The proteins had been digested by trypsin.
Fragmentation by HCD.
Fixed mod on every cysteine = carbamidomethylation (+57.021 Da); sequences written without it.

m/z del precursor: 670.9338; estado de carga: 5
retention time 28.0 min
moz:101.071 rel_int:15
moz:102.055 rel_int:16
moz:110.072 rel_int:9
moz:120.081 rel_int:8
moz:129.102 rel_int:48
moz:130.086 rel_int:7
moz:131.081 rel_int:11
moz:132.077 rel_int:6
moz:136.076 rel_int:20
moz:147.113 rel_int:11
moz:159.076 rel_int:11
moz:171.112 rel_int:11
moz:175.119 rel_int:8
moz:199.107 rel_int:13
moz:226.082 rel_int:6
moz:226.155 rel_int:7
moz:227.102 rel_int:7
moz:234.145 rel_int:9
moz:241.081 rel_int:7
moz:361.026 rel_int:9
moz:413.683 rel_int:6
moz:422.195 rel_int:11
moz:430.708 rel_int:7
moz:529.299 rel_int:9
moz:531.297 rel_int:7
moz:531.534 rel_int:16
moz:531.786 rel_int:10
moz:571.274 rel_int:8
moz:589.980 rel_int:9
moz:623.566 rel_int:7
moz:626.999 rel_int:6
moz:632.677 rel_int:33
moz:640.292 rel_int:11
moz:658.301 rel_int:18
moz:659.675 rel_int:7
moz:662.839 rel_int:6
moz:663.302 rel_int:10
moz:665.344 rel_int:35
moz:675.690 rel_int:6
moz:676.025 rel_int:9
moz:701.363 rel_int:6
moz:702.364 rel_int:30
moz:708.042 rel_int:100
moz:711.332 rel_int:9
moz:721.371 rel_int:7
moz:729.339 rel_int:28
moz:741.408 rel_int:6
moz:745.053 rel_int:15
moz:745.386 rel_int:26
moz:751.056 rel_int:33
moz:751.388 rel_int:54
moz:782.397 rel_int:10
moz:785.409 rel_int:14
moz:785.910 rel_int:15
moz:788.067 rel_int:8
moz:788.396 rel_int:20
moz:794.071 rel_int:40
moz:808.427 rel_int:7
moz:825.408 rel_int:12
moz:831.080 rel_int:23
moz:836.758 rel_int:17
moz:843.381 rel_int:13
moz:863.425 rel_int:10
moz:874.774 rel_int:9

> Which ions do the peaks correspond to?
mz,ion
147.113,y1 +K
529.299,y8²⁺
701.363,y11²⁺ +QSE
785.409,y13²⁺ +PA
632.677,y16³⁺ +ARV
675.690,y17³⁺ +E
708.042,y18³⁺ +P
751.056,y19³⁺ +E
794.071,y20³⁺ +E
836.758,y21³⁺ +Q
874.774,y22³⁺ +N
199.107,b2 +TP
571.274,b5 +KDE
658.301,b6 +S
729.339,b7 +A
843.381,b8 +N
422.195,b8²⁺
129.102,y1-H2O
130.086,y1-NH3
640.292,b6-H2O
711.332,b7-H2O
413.683,b8-NH3²⁺
171.112,a2
131.081,int SA-CO
159.076,int SA
226.155,int PK
227.102,int EP
101.071,immonium Q
102.055,immonium E
676.025,y17³⁺ isotope
751.388,y19³⁺ isotope
785.910,y13²⁺ isotope

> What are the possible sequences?
TPKDESANQEEPEARVPAQSESVRRPWEK 99%

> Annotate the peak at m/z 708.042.
m/z: 708.042 | Ion: y18³⁺ | Description: the last 18 residues (PEARVPAQSESVRRPWEK), charge 3+